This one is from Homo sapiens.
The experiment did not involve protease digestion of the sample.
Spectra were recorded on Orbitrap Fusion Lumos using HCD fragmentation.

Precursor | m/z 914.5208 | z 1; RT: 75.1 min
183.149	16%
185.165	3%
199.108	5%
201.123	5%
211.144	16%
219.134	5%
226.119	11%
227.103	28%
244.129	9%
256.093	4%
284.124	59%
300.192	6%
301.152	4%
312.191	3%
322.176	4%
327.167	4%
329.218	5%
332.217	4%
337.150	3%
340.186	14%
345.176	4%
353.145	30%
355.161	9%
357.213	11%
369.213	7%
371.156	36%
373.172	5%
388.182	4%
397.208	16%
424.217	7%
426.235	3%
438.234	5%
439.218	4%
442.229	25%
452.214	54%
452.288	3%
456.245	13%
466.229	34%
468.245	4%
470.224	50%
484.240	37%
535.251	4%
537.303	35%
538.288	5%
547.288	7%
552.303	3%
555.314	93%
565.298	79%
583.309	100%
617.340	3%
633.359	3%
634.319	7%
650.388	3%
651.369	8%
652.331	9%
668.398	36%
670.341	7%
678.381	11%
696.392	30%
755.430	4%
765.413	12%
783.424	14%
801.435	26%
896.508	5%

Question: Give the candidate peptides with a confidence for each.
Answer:
1) LPEGSVISL (confidence 0.99)

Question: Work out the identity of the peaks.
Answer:
| m/z | ion |
|---|---|
| 219.134 | y2 |
| 332.217 | y3 |
| 801.435 | y8 |
| 211.144 | b2 |
| 340.186 | b3 |
| 397.208 | b4 |
| 484.240 | b5 |
| 583.309 | b6 |
| 696.392 | b7 |
| 783.424 | b8 |
| 201.123 | y2-18 |
| 466.229 | b5-18 |
| 565.298 | b6-18 |
| 678.381 | b7-18 |
| 765.413 | b8-18 |
| 183.149 | a2 |
| 312.191 | a3 |
| 369.213 | a4 |
| 456.245 | a5 |
| 555.314 | a6 |
| 668.398 | a7 |
| 755.430 | a8 |
| 896.508 | p-18 |
| 226.119 | int. GSV-18 |
| 244.129 | int. GSV |
| 284.124 | int. PEG |
| 300.192 | int. SVI |
| 357.213 | int. GSVI |
| 371.156 | int. PEGS |
| 373.172 | int. EGSV |
| 470.224 | int. PEGSV |

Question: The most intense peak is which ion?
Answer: The identity of the m/z 583.309 peak is b6: the first 6 residues (LPEGSV), charge 1+.

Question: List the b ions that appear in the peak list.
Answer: b2, b3, b4, b5, b6, b7 and b8.

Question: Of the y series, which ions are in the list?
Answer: y2, y3 and y8.